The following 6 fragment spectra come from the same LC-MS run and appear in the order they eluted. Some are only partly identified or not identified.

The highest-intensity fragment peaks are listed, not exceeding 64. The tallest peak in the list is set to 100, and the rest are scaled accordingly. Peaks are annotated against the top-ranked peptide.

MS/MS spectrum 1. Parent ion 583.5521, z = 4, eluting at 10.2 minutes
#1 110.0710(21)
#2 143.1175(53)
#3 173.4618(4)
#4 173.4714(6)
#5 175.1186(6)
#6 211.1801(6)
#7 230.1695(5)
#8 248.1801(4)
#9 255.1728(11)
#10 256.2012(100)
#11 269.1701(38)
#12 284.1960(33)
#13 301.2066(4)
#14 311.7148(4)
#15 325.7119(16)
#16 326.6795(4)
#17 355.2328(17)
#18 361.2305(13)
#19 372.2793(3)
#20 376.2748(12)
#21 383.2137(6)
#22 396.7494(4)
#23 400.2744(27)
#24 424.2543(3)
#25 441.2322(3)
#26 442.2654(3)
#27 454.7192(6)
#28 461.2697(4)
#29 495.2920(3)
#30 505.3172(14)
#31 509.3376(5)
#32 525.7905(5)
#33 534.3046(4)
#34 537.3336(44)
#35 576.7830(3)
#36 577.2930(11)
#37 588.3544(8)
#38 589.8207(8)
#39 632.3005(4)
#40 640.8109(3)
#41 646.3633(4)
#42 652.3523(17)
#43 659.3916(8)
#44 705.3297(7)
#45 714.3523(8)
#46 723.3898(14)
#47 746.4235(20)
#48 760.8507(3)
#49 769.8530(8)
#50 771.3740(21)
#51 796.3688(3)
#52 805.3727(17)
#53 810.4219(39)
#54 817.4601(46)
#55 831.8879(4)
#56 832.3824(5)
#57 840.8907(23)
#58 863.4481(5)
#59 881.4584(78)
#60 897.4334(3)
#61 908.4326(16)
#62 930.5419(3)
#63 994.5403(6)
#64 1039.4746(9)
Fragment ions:
* 175.12 = y(1)
* 383.21 = y(3)
* 577.29 = y(5)
* 714.35 = y(6)
* 771.37 = y(7)
* 908.43 = y(8)
* 454.72 = y(8)++
* 1039.47 = y(9)
* 576.78 = y(10)++
* 640.81 = y(11)++
* 705.33 = y(12)++
* 769.85 = y(13)++
* 805.37 = y(14)++
* 840.89 = y(15)++
* 897.43 = y(16)++
* 301.21 = b(1)
* 400.27 = b(2)
* 537.33 = b(3)
* 269.17 = b(3)++
* 325.71 = b(4)++
* 361.23 = b(5)++
* 396.75 = b(6)++
* 461.27 = b(7)++
* 525.79 = b(8)++
* 589.82 = b(9)++
* 646.36 = b(10)++
* 632.30 = y(11)-NH3++
* 760.85 = y(13)-H2O++
* 796.37 = y(14)-H2O++
* 831.89 = y(15)-H2O++
* 832.38 = y(15)-NH3++
* 372.28 = a(2)
* 509.34 = a(3)
* 110.07 = immonium H
* 230.17 = whole tag
Call: [+229.1629]-AVHLAAEEQLMHGHGHHAR isolated at M+1
Confidence: 99%
Explained intensity: 41%

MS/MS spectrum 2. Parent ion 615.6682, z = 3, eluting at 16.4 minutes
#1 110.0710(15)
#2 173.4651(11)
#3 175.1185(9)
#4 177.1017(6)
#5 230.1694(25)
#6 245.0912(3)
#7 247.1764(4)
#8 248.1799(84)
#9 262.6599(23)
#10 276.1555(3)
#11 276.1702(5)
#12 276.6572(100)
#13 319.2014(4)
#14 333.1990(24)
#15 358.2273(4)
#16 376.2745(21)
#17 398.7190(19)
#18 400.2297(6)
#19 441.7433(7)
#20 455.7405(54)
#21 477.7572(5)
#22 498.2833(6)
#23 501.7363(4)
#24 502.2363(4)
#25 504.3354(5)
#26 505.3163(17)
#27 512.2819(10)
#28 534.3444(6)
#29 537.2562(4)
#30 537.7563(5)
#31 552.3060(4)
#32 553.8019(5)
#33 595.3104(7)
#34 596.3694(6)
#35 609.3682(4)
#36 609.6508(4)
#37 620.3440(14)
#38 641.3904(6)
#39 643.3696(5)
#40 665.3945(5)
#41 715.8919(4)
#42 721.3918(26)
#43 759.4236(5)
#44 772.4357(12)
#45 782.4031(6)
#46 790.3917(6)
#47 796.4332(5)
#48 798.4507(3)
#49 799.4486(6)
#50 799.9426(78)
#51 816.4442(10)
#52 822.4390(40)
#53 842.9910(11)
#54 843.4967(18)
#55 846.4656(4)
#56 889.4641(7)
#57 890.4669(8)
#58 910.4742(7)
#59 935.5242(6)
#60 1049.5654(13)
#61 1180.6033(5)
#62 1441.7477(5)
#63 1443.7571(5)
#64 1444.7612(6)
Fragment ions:
* 376.27 = y(1)
* 505.32 = y(2)
* 620.34 = y(3)
* 721.39 = y(4)
* 822.44 = y(5)
* 935.52 = y(6)
* 1049.57 = y(7)
* 1180.60 = y(8)
* 358.23 = b(2)
* 552.31 = b(3)
* 276.66 = b(3)++
* 665.39 = b(4)
* 333.20 = b(4)++
* 796.43 = b(5)
* 398.72 = b(5)++
* 910.47 = b(6)
* 455.74 = b(6)++
* 512.28 = b(7)++
* 553.80 = b(8)-H2O++
* 110.07 = immonium H
* 230.17 = whole tag
Call: [+229.1629]-AGH[+57.0215]IMNITTDEK[+229.1629]
Confidence: 75%

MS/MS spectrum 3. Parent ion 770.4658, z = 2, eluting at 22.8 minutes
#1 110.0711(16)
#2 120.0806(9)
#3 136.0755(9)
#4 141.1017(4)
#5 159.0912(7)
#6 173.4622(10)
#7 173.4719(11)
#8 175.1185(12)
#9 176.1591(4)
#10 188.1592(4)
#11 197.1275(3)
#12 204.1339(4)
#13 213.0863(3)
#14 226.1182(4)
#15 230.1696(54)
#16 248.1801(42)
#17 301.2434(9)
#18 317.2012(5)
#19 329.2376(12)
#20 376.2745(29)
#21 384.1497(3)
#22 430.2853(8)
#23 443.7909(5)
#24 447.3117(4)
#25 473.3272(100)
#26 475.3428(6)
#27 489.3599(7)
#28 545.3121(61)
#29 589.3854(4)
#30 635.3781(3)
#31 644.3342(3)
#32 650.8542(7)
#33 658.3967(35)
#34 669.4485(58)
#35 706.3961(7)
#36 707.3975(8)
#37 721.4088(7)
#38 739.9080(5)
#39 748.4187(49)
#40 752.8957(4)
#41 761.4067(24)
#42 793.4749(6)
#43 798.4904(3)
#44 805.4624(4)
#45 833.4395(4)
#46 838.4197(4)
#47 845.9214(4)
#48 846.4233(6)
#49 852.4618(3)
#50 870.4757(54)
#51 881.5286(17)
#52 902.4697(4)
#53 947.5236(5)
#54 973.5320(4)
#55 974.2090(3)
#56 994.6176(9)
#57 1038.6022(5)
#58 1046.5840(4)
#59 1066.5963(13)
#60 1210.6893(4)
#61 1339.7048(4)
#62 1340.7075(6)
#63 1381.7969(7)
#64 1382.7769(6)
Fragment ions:
* 376.27 = y(1)
* 473.33 = y(2)
* 669.45 = y(4)
* 881.53 = y(6)
* 994.62 = y(7)
* 1210.69 = y(9)
* 329.24 = b(1)
* 430.29 = b(2)
* 545.31 = b(3)
* 658.40 = b(4)
* 870.48 = b(6)
* 1066.60 = b(8)
* 852.46 = b(6)-H2O
* 301.24 = a(1)
* 1038.60 = a(8)
* 197.13 = internal PV
* 213.09 = internal PD
* 230.17 = whole tag
Call: [+229.1629]-VTDLPDPVPK[+229.1629] isolated at M+1
Confidence: 99%
Explained intensity: 57%

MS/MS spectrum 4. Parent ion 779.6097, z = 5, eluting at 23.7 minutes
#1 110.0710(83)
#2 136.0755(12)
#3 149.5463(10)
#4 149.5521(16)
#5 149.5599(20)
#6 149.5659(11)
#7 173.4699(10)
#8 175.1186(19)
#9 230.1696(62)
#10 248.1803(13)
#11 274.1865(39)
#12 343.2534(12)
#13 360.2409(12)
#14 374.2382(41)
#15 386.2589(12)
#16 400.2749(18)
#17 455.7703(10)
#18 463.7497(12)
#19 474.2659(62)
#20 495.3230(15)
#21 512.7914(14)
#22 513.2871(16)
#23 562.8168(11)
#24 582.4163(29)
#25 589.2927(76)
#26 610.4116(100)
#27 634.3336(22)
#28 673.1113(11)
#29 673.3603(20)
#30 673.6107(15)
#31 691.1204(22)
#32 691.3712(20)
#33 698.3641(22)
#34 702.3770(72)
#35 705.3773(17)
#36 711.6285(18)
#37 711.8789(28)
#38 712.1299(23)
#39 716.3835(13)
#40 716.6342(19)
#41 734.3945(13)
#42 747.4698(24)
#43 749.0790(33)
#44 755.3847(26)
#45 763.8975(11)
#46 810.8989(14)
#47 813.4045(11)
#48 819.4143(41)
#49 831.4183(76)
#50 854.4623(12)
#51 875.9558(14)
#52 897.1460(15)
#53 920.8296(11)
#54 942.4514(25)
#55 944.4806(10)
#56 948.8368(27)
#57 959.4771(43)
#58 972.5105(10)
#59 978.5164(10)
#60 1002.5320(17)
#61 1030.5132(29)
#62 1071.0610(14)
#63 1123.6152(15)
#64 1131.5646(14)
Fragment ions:
* 175.12 = y(1)
* 274.19 = y(2)
* 474.27 = y(4)
* 589.29 = y(5)
* 702.38 = y(6)
* 831.42 = y(7)
* 959.48 = y(8)
* 1030.51 = y(9)
* 1131.56 = y(10)
* 1002.53 = y(16)++
* 1071.06 = y(17)++
* 343.25 = b(1)
* 400.27 = b(2)
* 610.41 = b(4)
* 747.47 = b(5)
* 374.24 = b(5)++
* 455.77 = b(6)++
* 512.79 = b(7)++
* 634.33 = b(9)++
* 698.36 = b(10)++
* 755.38 = b(11)++
* 819.41 = b(12)++
* 875.96 = b(13)++
* 944.48 = b(14)++
* 749.08 = b(15)+++
* 897.15 = b(19)+++
* 920.83 = b(20)+++
* 813.40 = y(7)-H2O
* 942.45 = y(8)-NH3
* 810.90 = b(12)-NH3++
* 582.42 = a(4)
* 495.32 = internal HK[+229.1629]
* 110.07 = immonium H
* 136.08 = immonium Y
* 230.17 = whole tag
Call: [+229.1629]-LGPLHYNQDQNQLHK[+229.1629]PFAEATAQEIDAEVR isolated at M+3
Confidence: 99%
Explained intensity: 72%

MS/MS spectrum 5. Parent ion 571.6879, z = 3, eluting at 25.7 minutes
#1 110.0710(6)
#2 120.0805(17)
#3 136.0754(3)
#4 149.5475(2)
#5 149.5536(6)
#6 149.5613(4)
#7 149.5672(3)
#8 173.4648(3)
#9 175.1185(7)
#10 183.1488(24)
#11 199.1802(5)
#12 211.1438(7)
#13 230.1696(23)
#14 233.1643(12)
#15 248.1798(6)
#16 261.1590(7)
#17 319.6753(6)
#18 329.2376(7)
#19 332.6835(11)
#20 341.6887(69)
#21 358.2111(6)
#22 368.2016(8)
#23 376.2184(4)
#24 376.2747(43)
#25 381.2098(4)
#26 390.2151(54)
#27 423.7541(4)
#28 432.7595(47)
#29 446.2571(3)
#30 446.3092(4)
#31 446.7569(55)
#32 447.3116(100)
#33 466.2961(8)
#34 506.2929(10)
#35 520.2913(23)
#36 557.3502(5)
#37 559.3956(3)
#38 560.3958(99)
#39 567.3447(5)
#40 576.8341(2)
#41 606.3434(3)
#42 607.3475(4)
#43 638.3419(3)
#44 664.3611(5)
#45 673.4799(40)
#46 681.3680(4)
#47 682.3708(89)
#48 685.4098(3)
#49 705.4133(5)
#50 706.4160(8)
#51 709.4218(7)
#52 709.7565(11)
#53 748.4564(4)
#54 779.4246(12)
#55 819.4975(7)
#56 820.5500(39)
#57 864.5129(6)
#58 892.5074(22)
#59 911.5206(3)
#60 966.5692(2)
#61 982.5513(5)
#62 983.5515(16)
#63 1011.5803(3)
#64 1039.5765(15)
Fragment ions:
* 376.27 = y(1)
* 447.31 = y(2)
* 560.40 = y(3)
* 673.48 = y(4)
* 820.55 = y(5)
* 329.24 = b(1)
* 466.30 = b(2)
* 567.34 = b(3)
* 682.37 = b(4)
* 341.69 = b(4)++
* 779.42 = b(5)
* 390.22 = b(5)++
* 892.51 = b(6)
* 446.76 = b(6)++
* 1039.58 = b(7)
* 520.29 = b(7)++
* 576.83 = b(8)++
* 664.36 = b(4)-H2O
* 332.68 = b(4)-H2O++
* 381.21 = b(5)-H2O++
* 864.51 = a(6)
* 1011.58 = a(7)
* 183.15 = internal PI-CO
* 211.14 = internal PI
* 233.16 = internal IF-CO
* 261.16 = internal IF
* 358.21 = internal PIF
* 110.07 = immonium H
* 120.08 = immonium F
* 230.17 = whole tag
Call: [+229.1629]-VHTDPIFIIAK[+229.1629] isolated at M+1
Confidence: 99%
Explained intensity: 79%

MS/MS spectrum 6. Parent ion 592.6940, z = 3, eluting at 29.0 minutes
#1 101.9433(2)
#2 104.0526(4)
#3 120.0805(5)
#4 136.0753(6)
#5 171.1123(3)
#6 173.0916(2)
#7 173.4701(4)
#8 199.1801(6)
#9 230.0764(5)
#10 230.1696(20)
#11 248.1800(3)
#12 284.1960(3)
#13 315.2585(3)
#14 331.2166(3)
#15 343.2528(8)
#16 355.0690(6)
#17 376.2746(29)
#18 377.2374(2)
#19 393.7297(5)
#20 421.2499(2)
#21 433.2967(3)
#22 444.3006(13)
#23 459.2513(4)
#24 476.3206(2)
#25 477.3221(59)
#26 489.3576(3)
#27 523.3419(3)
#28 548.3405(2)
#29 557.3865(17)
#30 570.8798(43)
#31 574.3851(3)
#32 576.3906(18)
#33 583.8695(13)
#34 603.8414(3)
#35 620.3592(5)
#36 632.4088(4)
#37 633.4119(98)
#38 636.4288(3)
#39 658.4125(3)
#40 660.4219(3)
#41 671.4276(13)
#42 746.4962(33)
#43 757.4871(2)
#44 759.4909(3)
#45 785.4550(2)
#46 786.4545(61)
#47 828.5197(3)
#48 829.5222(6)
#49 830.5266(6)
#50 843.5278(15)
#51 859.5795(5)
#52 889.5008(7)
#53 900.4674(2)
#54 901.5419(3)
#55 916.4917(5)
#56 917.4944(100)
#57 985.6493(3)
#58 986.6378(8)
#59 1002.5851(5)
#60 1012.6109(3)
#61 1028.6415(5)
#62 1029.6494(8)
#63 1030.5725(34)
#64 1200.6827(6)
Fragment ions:
* 376.27 = y(1)
* 477.32 = y(2)
* 576.39 = y(3)
* 633.41 = y(4)
* 746.50 = y(5)
* 859.58 = y(6)
* 331.22 = b(1)
* 444.30 = b(2)
* 557.39 = b(3)
* 671.43 = b(4)
* 786.45 = b(5)
* 917.49 = b(6)
* 1030.57 = b(7)
* 1200.68 = b(9)
* 900.47 = b(6)-NH3
* 889.50 = a(6)
* 1002.59 = a(7)
* 171.11 = internal IG
* 230.08 = internal NN[+0.9840]
* 284.20 = internal IIG
* 104.05 = immonium M
* 230.17 = whole tag
Call: [+229.1629]-TIINN[+0.9840]MIIGVTK[+229.1629]
Confidence: 98%
Explained intensity: 71%

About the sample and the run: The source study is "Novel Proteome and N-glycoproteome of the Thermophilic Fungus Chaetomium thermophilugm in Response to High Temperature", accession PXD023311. In terms of species, the sample is from Thermochaetoides thermophila. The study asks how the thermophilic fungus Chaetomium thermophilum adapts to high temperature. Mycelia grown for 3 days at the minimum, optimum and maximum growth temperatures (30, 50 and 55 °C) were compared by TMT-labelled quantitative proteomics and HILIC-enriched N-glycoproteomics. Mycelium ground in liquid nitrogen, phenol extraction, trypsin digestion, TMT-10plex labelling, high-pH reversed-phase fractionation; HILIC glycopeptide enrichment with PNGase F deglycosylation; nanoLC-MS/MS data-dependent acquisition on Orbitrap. Sample conditions: strain: CGMCC 3.17990; material: mycelium; medium: CCM medium; time: 3 days growth; temperature: 30, 50 and 55 °C mixed in one TMT set; fraction: 17. Digestion of the proteins employed trypsin. Which instrument and fragmentation? Q Exactive Plus and HCD.